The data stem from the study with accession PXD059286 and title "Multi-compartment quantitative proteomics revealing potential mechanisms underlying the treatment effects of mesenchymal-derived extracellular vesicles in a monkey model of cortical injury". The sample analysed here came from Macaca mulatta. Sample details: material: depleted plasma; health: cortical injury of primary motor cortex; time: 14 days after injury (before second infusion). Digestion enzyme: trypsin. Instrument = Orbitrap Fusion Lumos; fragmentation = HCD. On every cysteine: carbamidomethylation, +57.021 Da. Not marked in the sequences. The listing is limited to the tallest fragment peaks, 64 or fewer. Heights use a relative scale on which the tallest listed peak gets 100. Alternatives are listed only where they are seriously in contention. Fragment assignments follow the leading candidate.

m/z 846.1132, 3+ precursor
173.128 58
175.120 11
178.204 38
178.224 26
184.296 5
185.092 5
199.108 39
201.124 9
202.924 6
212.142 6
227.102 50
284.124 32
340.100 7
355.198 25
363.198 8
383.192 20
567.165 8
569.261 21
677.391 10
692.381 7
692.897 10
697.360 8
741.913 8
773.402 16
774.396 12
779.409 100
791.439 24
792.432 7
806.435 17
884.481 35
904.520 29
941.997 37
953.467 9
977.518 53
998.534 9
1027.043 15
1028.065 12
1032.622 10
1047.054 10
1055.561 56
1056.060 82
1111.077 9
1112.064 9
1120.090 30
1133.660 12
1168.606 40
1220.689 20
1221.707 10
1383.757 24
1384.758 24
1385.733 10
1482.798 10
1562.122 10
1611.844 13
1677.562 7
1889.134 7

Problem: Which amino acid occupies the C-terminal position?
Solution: Arginine, written R.

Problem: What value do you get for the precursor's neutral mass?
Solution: 2535.318 Da, found by subtracting 1.00728 from the m/z and multiplying the difference by 3.

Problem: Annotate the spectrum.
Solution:
779.409 → y22^3
1056.060 → y20^2+i
173.128 → a2
1055.561 → y20^2
977.518 → y18^2
227.102 → internal-PE
1168.606 → y22^2
199.108 → internal-PE-CO
941.997 → y17^2
884.481 → y16^2
284.124 → internal-PEG
1120.090 → y21^2
904.520 → y8
1384.758 → y12+i
1383.757 → y12
791.439 → y7
383.192 → internal-PEGV
1220.689 → y11
806.435 → y14^2
1027.043 → y19^2
1611.844 → y14
774.396 → y7-NH3
1133.660 → y10
175.120 → y1
1047.054 → y20-NH3^2
1482.798 → y13
677.391 → y6
1032.622 → y9
201.124 → b2
1111.077 → y21-H2O^2
741.913 → y13^2
363.198 → y3
692.381 → y12^2

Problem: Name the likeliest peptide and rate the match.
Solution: SLPEGVAN(deam)GVEVYSTKINSKVTSR - 99%